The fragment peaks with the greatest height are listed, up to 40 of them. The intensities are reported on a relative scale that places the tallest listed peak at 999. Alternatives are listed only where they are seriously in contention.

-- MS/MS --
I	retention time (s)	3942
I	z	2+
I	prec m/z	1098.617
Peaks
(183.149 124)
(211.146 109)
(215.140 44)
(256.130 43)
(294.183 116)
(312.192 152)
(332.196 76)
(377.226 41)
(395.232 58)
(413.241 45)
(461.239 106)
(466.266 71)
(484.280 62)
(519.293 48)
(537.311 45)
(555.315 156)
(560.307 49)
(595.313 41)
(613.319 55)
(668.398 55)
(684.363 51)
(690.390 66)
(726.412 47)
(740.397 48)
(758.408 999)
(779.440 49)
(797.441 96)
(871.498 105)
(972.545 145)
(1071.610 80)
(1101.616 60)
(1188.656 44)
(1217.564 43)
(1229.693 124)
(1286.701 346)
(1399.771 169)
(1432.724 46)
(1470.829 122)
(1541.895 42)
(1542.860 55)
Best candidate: EIPITTAALGGTVTIPTVEGQK
Confidence in the match: 0.99
Next best: none
Chemical formula: C97H166N24O33 | Calculated monoisotopic mass: 2195.2049 Da | Explained intensity: 77% | Source protein: DnaJ homolog 1, mitochondrial (MDJ1, P35191) | Species: Saccharomyces cerevisiae | Neutral mass: 2195.219 Da
Ions assigned: 758.408 -> y7, 1286.701 -> y13, 1399.771 -> y14, 555.315 -> internal PITTAA, 312.192 -> a3, 972.545 -> y9, 183.149 -> internal IP-CO, 1229.693 -> y12, 1470.829 -> y15, 211.146 -> internal IP, 461.239 -> y4, 871.498 -> y8, 797.441 -> b8, 1071.610 -> y10, 332.196 -> y3, 484.280 -> internal PITTA, 779.440 -> b8-H2O, 560.307 -> y5, 740.397 -> y7-H2O, 726.412 -> b7, 413.241 -> internal PITT, 215.140 -> a2

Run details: Source species: Saccharomyces cerevisiae. Percoll-gradient purified mitochondria from YPGlyA-grown cells, guanidine lysis, acetone precipitation, tryptic digestion; Evosep One with Orbitrap Exploris 480, DDA positive mode; searches include phosphoadenosine (HKSTY) and phosphorylation variable modifications. Conditions of this sample: material: mitochondria; genotype: fmp40 deletion; method: Orbitrap Exploris 480, DDA positive mode. The protease here was trypsin. The spectra were recorded with HCD fragmentation.